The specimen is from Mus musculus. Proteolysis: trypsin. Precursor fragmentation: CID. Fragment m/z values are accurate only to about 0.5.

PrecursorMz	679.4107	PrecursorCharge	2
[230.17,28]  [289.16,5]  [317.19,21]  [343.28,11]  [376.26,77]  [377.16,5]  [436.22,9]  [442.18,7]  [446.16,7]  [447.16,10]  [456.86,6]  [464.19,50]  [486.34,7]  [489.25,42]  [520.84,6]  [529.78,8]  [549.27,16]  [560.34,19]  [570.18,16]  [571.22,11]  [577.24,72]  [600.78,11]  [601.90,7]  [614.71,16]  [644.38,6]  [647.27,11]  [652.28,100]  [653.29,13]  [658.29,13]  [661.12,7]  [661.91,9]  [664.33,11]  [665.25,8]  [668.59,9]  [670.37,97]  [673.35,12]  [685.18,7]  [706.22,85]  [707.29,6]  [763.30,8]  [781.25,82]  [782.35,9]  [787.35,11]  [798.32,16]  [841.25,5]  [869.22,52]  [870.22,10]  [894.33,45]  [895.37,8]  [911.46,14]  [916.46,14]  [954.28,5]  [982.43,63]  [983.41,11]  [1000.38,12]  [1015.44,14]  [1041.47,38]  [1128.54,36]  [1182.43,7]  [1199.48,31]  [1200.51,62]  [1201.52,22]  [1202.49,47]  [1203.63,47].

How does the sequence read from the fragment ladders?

From precursor m/z 679.4107 and charge 2+, the neutral mass comes to 1356.807 Da.

Beginning at water plus a proton (19.018), read the y ions from the C-terminus:
y1 376.26: +357.24 = K(+229.16)
y2 489.25: +112.99 = L/I
y3 652.28: +163.03 = Y
y4 781.25: +128.97 = E
y5 894.33: +113.08 = L/I
y6 1041.47: +147.14 = F
MH+ - last y ion: 316.34 = S with the terminal +229.16

b series read N-terminus first; origin at a proton (1.007):
b1 317.19: +316.18 = S with the terminal +229.16
b2 464.19: +147.00 = F
b3 577.24: +113.05 = L/I
b4 706.22: +128.98 = E
b5 869.22: +163.00 = Y
b6 982.43: +113.21 = L/I
Last b ion to whole peptide (MH+, less water): 357.37 = K(+229.16)

Answer: the peptide is (+229.16)-SFIEYIK(+229.16), with calculated mass 1356.806 Da. Note that the steps do not separate L from I.

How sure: 98%
Interpreted peaks:
376.26  y1
489.25  y2
652.28  y3
781.25  y4
894.33  y5
1041.47  y6
317.19  b1
464.19  b2
577.24  b3
706.22  b4
869.22  b5
982.43  b6
763.30  y4-H2O
446.16  b2-H2O
289.16  a1
436.22  a2
549.27  a3
841.25  a5
670.37  prec-H2O++
377.16  y1 M+1
653.29  y3 M+1
707.29  b4 M+1
782.35  y4 M+1
870.22  b5 M+1
895.37  y5 M+1
983.41  b6 M+1